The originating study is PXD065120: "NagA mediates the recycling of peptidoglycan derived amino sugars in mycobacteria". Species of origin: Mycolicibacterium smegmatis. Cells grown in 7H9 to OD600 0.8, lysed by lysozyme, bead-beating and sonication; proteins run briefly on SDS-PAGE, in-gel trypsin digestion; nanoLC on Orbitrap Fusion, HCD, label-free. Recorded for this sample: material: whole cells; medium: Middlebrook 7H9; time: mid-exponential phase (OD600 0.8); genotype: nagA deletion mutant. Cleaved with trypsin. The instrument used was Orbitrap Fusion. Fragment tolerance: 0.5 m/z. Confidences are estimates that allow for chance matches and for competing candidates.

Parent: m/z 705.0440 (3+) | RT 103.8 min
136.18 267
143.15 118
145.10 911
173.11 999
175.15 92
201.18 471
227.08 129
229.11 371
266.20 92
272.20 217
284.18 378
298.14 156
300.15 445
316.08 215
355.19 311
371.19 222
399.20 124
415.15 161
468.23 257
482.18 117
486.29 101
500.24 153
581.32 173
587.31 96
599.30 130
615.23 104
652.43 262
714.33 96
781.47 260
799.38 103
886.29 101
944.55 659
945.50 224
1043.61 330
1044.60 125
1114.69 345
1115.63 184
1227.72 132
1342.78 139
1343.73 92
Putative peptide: TAVEADLADLAVYEALLAHK
Probability correct: 0.99
PTMs: none; Calculated monoisotopic mass: 2112.1103 Da; Mass error: -0.1 ppm; Intensity explained: 73%; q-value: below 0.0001; Species: Mycolicibacterium smegmatis; Precursor neutral mass: 2112.110 Da; Residues the ladder does not order: T1-A2, A5-D6, L7-A8, H19-K20
Peak labels: 284.18 y2, 355.19 y3, 468.23 y4, 581.32 y5, 652.43 y6, 781.47 y7, 944.55 y8, 1043.61 y9, 1114.69 y10, 1227.72 y11, 1342.78 y12, 173.11 b2, 272.20 b3, 201.18 b4^2, 587.31 b6, 886.29 b9, 500.24 b10^2, 266.20 y2-18, 145.10 a2, 136.18 imm(Y), 945.50 y8 13C, 1044.60 y9 13C, 1115.63 y10 13C, 1343.73 y12 13C